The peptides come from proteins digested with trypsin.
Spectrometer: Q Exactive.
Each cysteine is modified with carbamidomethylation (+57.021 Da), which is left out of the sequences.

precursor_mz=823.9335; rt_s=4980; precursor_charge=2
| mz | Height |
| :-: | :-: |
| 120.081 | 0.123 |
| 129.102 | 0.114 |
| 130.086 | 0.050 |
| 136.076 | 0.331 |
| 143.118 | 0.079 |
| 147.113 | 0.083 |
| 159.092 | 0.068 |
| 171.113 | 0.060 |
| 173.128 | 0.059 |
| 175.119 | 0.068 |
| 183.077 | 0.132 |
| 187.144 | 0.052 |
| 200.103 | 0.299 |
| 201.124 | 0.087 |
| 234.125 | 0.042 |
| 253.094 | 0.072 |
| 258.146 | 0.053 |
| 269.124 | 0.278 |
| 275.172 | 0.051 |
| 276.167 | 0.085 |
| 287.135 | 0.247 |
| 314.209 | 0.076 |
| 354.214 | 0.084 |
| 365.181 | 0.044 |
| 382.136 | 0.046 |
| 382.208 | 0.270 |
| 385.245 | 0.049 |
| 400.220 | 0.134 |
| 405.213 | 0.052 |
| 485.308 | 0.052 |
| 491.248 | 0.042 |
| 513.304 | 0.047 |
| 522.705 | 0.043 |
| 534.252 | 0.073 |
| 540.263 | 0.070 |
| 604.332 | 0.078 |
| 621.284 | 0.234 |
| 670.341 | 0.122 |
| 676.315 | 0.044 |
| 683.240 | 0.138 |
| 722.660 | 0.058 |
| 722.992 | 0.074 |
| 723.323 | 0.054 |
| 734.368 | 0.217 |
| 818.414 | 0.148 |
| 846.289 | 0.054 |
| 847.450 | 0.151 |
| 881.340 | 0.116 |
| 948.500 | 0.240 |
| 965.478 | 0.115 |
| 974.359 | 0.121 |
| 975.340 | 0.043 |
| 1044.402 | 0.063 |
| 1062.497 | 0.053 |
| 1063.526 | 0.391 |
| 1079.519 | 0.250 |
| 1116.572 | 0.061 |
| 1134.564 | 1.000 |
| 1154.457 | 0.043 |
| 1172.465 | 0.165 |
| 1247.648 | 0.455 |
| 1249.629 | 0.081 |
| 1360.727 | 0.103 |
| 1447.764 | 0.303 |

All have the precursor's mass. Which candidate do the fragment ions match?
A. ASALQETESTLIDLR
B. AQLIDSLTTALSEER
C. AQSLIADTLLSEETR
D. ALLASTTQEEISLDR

AQSLIADTLLSEETR, listed as C. Matched fragment ions of the b and y series: 1 for A, 3 for B, 17 for C and 1 for D.

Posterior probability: 0.99
Annotated peaks: 173.128: int SL-CO, 175.119: y1, 183.077: b2-NH3, 200.103: b2, 201.124: int SL, 269.124: b3-H2O, 276.167: y2, 287.135: b3, 314.209: int SLI, 382.208: b4-H2O, 385.245: int SLIA, 400.220: b4, 405.213: y3, 485.308: a5, 513.304: b5, 534.252: y4, 621.284: y5, 734.368: y6, 847.450: y7, 948.500: y8, 1063.526: y9, 1134.564: y10, 1247.648: y11, 1360.727: y12, 1447.764: y13